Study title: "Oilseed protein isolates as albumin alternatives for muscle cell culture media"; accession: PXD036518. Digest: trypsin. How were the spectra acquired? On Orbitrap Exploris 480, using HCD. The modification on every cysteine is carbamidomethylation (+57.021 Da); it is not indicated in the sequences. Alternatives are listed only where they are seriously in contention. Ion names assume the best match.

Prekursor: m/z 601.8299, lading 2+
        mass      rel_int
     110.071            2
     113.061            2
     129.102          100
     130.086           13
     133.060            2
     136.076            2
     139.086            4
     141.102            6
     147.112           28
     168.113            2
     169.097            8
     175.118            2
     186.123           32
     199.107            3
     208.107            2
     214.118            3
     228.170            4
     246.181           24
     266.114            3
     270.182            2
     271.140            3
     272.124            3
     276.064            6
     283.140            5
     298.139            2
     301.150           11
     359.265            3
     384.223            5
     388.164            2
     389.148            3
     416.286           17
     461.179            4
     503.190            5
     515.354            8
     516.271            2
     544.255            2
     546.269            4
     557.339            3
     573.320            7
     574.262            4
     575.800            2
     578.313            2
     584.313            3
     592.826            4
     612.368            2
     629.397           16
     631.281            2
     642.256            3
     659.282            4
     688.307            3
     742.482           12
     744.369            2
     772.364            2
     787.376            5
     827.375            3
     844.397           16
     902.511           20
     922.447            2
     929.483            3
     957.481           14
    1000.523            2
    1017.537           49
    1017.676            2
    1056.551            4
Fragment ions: y1-H2O 129.10; y9 1017.54; b2 186.12; y1 147.11; y2 246.18; y8 902.51; y4 416.29; y6 629.40; b8 844.40; b9 957.48; y1-NH3 130.09; y7 742.48; b3 301.15; y5 515.35; b2-NH3 169.10; y10^2 573.32; DC internal 276.06; DCIN internal 503.19; b7 787.38; b3-H2O 283.14; INVG internal 384.22; a5 546.27; b5 574.26; b4 461.18; y2-H2O 228.17; p-H2O^2 592.83; b10 1056.55; b6 688.31; DCI internal 389.15; a9 929.48; y3 359.27; NV internal 214.12; b8-NH3 827.38; NVG internal 271.14; y6-NH3 612.37; CIN internal 388.16; b2-H2O 168.11; VGI internal 270.18
Candidates, best first:
1) GKDCINVGIVK - 99%
PTMs: only the fixed ones
Formula: C51H91N15O16S
Bond coverage: 10 of 10
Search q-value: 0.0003
Neutral mass: 1201.645 Da